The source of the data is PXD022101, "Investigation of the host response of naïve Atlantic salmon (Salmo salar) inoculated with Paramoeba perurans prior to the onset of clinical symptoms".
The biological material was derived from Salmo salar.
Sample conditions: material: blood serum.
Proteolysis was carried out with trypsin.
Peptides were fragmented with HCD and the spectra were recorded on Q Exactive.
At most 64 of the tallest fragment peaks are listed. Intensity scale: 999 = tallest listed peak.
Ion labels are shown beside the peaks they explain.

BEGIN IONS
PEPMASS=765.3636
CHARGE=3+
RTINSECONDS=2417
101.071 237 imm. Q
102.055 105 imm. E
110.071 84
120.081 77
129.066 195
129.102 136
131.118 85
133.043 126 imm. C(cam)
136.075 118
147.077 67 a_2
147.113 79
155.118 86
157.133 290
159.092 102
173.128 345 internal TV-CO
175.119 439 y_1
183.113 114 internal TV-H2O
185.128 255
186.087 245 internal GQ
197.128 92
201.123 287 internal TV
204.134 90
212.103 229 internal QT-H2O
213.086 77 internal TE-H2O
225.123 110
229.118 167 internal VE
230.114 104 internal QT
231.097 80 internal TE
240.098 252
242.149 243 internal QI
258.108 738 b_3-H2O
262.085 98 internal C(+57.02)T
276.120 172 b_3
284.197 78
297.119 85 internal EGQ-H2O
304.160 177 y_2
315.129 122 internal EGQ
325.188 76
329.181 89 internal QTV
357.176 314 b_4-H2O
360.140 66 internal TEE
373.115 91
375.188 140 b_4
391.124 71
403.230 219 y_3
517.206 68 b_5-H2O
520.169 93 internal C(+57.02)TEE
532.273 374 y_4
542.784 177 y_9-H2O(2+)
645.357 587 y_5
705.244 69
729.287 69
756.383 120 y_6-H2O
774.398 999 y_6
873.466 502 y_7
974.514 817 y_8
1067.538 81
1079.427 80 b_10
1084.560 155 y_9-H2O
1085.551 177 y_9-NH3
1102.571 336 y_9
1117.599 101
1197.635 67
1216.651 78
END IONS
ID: SSTVC(+57.02)TEEGQIQTVELEVER (confidence 99%)
Chemical formula: C93H156N26O39S
Protein: Complement C4 (LOC106573398, A0ABM3EVL7)
Location: 70-89
Taxon: Salmo salar
Observed mass: 2293.069 Da
Order taken from the database: S1-T3, C5-Q10